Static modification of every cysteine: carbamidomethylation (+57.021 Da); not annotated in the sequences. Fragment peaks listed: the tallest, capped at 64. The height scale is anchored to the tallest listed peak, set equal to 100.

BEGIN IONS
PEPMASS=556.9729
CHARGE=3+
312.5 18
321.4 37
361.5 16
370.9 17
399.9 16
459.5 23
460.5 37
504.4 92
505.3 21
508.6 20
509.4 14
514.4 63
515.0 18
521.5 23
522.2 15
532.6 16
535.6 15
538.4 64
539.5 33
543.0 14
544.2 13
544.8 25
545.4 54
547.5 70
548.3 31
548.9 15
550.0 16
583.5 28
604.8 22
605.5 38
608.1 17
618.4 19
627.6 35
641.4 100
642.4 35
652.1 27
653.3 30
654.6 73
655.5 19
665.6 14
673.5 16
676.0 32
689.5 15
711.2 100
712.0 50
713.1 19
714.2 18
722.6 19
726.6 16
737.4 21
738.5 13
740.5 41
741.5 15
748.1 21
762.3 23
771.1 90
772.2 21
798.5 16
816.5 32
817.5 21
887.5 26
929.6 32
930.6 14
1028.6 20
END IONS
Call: KPNDVVYIVHSLER [firm, 99%]
Molecular formula: C75H121N21O22 | Theoretical neutral mass: 1667.8995 Da | Backbone bonds with an ion: 10 of 13 | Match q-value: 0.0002 | Order not shown by the fragments: S11-E13
Interpreted peaks:
* 321.4 = y5^2
* 370.9 = y6^2
* 504.4 = y4
* 505.3 = y4 iso1
* 515.0 = b9^2
* 583.5 = b10^2
* 608.1 = y10^2
* 641.4 = y5
* 642.4 = y5 iso1
* 653.3 = b6
* 665.6 = y11^2
* 722.6 = y12^2
* 740.5 = y6
* 741.5 = y6 iso1
* 748.1 = b13^2
* 771.1 = y13^2
* 816.5 = b7
* 817.5 = b7 iso1
* 929.6 = b8
* 930.6 = b8 iso1
* 1028.6 = b9

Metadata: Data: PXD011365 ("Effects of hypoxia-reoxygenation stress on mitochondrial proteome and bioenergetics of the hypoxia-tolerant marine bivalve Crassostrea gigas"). Sample origin: Magallana gigas. Recorded for this sample: material: gill mitochondria; extract: phosphoprotein-enriched mitochondrial proteins. For digestion, trypsin was used. Fragment tolerance: 0.5 m/z.